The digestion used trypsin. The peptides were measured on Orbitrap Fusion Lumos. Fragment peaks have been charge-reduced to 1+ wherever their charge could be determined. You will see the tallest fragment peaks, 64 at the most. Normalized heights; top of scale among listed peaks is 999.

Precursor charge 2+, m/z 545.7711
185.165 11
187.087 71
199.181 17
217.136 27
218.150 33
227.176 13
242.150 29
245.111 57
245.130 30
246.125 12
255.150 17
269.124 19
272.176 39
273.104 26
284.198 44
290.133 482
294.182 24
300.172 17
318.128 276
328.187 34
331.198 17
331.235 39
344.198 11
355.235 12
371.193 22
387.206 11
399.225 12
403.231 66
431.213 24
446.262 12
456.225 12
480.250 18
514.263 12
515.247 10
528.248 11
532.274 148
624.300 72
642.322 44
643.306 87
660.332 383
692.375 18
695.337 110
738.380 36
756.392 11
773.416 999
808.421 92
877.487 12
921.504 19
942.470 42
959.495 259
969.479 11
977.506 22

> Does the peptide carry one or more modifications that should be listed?
The answer is no.

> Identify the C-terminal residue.
Residue: arginine (R).

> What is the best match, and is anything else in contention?
- MWLQEIDR [near certain]

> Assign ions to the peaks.
403.231 → y3
532.274 → y4
660.332 → y5
773.416 → y6
959.495 → y7
480.250 → y7²⁺
318.128 → b2
431.213 → b3
514.263 → y4-H2O
515.247 → y4-NH3
642.322 → y5-H2O
643.306 → y5-NH3
756.392 → y6-NH3
942.470 → y7-NH3
290.133 → a2
242.150 → int(LQ)
272.176 → int(WL-CO)
300.172 → int(WL)
371.193 → int(LQE)

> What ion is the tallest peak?
Ion y6 is the peak at m/z 773.416: the last 6 residues (LQEIDR), charge 1+.